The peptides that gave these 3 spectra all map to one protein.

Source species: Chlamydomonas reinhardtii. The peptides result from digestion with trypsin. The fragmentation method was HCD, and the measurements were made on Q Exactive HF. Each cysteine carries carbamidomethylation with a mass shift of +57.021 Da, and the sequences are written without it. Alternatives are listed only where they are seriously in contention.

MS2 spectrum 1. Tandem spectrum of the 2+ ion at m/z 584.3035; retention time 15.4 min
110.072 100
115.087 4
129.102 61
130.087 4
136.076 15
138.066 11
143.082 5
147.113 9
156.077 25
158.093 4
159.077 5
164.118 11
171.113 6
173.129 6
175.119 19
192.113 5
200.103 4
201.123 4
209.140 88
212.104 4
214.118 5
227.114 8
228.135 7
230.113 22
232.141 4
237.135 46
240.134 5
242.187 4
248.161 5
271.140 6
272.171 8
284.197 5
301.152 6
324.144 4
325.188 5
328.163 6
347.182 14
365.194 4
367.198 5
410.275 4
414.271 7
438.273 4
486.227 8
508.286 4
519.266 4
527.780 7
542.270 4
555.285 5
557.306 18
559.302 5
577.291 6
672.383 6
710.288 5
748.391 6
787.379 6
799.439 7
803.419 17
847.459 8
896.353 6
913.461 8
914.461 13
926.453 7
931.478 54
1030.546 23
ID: HVQMLNNVGR
Confidence: 90%
Peaks accounted for: imm(H) (110.072) | y1-NH3 (158.093) | y1 (175.119) | a2 (209.140) | internal NV (214.118) | internal VQ (228.135) | y2 (232.141) | b2 (237.135) | internal NVG (271.140) | internal NNV (328.163) | b3-H2O (347.182) | b3 (365.194) | y5-NH3 (542.270) | y6 (672.383) | y7 (803.419) | y8-NH3 (914.461) | y8 (931.478) | y9 (1030.546)

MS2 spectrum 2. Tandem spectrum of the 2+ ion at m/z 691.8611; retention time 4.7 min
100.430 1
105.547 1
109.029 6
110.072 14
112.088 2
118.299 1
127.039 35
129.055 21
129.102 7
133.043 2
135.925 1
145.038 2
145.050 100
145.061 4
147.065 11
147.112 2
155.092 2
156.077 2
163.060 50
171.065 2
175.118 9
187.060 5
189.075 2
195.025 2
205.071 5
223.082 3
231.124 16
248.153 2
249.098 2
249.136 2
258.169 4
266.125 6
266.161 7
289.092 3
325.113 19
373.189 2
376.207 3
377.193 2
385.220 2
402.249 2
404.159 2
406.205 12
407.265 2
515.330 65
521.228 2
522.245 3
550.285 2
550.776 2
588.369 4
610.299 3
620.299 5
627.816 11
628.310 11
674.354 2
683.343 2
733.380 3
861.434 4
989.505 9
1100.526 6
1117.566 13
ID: KHQQQLVDSSGR
Confidence: 99%
Peaks accounted for: imm(H) (110.072) | imm(R-NH3) (112.088) | y1 (175.118) | b2-H2O (248.153) | b2-NH3 (249.136) | b2 (266.161) | b3-H2O (376.207) | b3-NH3 (377.193) | y4 (406.205) | y5 (521.228) | y10-H2O^2 (550.285) | y10-NH3^2 (550.776) | y6 (620.299) | y11^2 (627.816) | prec-NH3^2 (683.343) | y7 (733.380) | y8 (861.434) | y9 (989.505) | y10-NH3 (1100.526) | y10 (1117.566)

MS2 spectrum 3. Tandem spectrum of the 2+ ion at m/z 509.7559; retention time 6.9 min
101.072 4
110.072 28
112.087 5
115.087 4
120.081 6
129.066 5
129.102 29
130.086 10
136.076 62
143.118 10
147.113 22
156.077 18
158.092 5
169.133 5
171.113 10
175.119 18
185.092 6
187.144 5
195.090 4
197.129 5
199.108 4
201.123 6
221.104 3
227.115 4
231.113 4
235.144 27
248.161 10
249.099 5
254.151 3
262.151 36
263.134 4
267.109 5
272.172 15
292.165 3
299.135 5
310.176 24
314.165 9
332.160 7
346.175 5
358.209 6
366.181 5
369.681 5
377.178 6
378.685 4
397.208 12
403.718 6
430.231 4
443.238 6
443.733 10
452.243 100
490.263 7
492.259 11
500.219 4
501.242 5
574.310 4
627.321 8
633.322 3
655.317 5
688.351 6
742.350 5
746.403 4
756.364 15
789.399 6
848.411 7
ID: YVEHIDSR
Confidence: 90%
Peaks accounted for: imm(H) (110.072) | imm(R-NH3) (112.087) | imm(Y) (136.076) | y1-NH3 (158.092) | y1 (175.119) | a2 (235.144) | y2 (262.151) | y5^2 (314.165) | y6-H2O^2 (369.681) | y3 (377.178) | y6^2 (378.685) | y4 (490.263) | prec-NH3^2 (501.242) | y5 (627.321) | y6 (756.364)

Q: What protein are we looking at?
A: Uncharacterized protein (CHLRE_04g225200v5, A0A2K3DUK2).

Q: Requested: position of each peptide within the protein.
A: YVEHIDSR (302-309), HVQMLNNVGR (538-547), KHQQQLVDSSGR (571-582).

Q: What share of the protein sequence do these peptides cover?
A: 30 of 1268 residues (2%).